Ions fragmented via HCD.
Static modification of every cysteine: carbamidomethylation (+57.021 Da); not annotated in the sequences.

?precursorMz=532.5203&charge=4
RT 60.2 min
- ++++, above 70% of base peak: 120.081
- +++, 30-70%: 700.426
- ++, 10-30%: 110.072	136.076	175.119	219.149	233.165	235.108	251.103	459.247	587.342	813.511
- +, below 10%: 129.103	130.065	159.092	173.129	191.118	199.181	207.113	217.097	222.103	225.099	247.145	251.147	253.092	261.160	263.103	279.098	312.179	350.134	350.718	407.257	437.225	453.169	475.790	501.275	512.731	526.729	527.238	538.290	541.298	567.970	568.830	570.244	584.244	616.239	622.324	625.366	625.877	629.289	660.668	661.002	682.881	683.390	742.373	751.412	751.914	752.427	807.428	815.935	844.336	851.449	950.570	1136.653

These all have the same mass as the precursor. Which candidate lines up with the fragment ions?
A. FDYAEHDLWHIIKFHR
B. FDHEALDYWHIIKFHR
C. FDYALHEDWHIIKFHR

A: FDYAEHDLWHIIKFHR.

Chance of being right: 0.99
Matched peaks: imm(F) = 120.081 | y5 = 700.426 | imm(H) = 110.072 | imm(Y) = 136.076 | y4 = 587.342 | internal DY-CO = 251.103 | y6 = 813.511 | y1 = 175.119 | y3 = 459.247 | a2 = 235.108 | y14+++ = 622.324 | y11++ M+1 = 751.914 | b2 = 263.103 | imm(W) = 159.092 | y15+++ M+1 = 661.002 | y11++ = 751.412 | y7 = 950.570 | y10++ = 682.881 | y7++ = 475.790 | internal DY = 279.098 | y13++ = 851.449 | y15+++ = 660.668 | y2 = 312.179 | y13+++ = 567.970 | y11+++ = 501.275 | y12++ = 815.935 | internal HD = 253.092 | internal HD-CO = 225.099 | y8++ = 568.830 | y9++ = 625.366 | y12-NH3++ = 807.428 | y6++ = 407.257 | y5++ = 350.718 | y8 = 1136.653 | internal DYA = 350.134